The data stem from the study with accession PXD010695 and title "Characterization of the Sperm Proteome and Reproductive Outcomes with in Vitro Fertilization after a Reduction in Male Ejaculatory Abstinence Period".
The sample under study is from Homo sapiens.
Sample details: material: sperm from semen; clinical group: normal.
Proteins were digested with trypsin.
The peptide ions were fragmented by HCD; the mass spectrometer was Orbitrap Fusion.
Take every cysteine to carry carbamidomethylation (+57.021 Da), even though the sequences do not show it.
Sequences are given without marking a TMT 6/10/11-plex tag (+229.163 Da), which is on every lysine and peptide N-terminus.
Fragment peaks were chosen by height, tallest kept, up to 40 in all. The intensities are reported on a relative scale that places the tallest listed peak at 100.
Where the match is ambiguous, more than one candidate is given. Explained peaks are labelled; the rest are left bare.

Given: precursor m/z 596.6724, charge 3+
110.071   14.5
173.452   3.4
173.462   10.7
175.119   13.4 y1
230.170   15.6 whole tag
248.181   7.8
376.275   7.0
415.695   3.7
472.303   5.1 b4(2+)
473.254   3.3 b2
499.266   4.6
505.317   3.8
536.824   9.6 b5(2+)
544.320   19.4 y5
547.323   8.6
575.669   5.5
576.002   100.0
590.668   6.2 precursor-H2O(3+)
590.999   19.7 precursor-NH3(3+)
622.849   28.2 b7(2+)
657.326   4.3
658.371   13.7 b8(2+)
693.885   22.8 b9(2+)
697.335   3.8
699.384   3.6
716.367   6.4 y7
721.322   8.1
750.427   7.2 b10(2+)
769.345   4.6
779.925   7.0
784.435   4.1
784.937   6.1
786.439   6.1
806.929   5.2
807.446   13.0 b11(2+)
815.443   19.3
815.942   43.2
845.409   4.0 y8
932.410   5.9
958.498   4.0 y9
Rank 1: NEKLEGDAALNR (confidence 99%)
Mods: only the fixed ones
Monoisotopic mass: 1786.9943 Da
Precursor mass error: +0.6 ppm
Cleavages seen: 9 of 11
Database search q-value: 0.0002
From protein: Protein SGT1 homolog (SUGT1, Q9Y2Z0)
Protein positions: 300-311
Measured neutral mass: 1786.995 Da
Order not shown by the fragments: N1-E2, G6-D7